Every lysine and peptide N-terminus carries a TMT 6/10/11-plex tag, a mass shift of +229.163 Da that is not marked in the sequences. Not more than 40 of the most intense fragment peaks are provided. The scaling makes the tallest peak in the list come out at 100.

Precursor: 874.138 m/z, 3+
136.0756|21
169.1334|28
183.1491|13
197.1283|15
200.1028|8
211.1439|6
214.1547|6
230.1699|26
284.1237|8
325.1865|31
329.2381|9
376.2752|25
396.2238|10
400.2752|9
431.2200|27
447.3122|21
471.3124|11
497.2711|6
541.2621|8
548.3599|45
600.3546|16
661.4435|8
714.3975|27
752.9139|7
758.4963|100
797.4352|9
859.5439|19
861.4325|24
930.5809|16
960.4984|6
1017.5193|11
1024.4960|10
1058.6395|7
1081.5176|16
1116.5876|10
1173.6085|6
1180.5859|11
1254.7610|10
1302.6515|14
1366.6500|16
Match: VAAENM[Oxidation]YGVGEPVQATPITAK
Est. probability: 99%
Matched intensity: 93%; Backbone bonds with an ion: 18 of 20; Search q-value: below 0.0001; Taxon: Equus caballus; Precursor neutral mass: 2619.392 Da; Residues whose order the peaks leave open: G10-E11, P12-V13
Matched peaks: 376.2752 = y1 | 447.3122 = y2 | 548.3599 = y3 | 661.4435 = y4 | 758.4963 = y5 | 859.5439 = y6 | 930.5809 = y7 | 1058.6395 = y8 | 1254.7610 = y10 | 329.2381 = b1 | 400.2752 = b2 | 471.3124 = b3 | 600.3546 = b4 | 714.3975 = b5 | 861.4325 = b6 | 1024.4960 = b7 | 1081.5176 = b8 | 1180.5859 = b9 | 1366.6500 = b11 | 797.4352 = b6-CH4SO | 960.4984 = b7-CH4SO | 1017.5193 = b8-CH4SO | 1116.5876 = b9-CH4SO | 1173.6085 = b10-CH4SO | 1302.6515 = b11-CH4SO | 169.1334 = internal PV-CO | 183.1491 = internal PI-CO | 197.1283 = internal PV | 200.1028 = internal QA | 211.1439 = internal PI | 284.1237 = internal GEP | 325.1865 = internal PVQ | 396.2238 = internal PVQA | 497.2711 = internal PVQAT | 136.0756 = Imm-Y | 230.1699 = intact tag

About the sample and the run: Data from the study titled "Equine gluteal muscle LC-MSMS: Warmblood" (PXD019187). Species of origin: Equus caballus. Conditions of this sample: strain: Warmblood; material: gluteus medius muscle; mixed groups: myofibrillar myopathy and control horses in one TMT10 set; extract: RIPA buffer protein extract, tryptic peptides. Enzyme used for proteolysis: trypsin. What were the spectra measured on? Q Exactive HF.